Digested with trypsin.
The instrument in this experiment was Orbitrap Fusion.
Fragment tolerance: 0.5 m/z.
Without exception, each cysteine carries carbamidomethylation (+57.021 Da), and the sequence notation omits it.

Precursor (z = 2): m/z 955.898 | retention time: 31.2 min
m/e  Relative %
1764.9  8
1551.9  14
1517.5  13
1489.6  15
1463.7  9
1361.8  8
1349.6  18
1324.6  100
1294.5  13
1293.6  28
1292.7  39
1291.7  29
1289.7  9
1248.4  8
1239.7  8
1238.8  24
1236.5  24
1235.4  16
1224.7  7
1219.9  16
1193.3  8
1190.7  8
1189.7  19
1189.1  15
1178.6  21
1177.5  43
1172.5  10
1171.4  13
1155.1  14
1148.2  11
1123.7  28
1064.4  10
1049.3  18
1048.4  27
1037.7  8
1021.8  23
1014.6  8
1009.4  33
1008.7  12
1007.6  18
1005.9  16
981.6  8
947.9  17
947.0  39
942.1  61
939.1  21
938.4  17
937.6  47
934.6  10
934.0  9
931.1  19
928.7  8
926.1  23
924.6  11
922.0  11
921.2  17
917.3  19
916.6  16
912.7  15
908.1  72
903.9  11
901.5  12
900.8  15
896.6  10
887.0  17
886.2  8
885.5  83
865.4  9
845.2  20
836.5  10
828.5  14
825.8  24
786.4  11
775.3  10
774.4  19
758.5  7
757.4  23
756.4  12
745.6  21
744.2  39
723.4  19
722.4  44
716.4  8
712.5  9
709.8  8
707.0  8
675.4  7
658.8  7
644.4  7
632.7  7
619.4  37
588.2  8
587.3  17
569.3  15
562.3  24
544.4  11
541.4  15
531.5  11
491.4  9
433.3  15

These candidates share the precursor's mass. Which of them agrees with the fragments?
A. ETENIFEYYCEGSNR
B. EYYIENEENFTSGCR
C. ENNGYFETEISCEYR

A. Matched b and y ions per candidate: 11 for A, 1 for B and 0 for C.

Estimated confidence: 0.99
Peak assignments:
| m/z | ion |
|---|---|
| 433.3 | y4 |
| 562.3 | y5 |
| 569.3 | b5-H2O |
| 587.3 | b5 |
| 588.2 | b5 isotope |
| 716.4 | b6-H2O |
| 722.4 | y6 |
| 723.4 | y6 isotope |
| 885.5 | y7 |
| 947.0 | p-H2O^2 |
| 1009.4 | b8-NH3 |
| 1048.4 | y8 |
| 1049.3 | y8 isotope |
| 1177.5 | y9 |
| 1178.6 | y9 isotope |
| 1189.7 | b9 |
| 1190.7 | b9 isotope |
| 1324.6 | y10 |
| 1349.6 | b10 |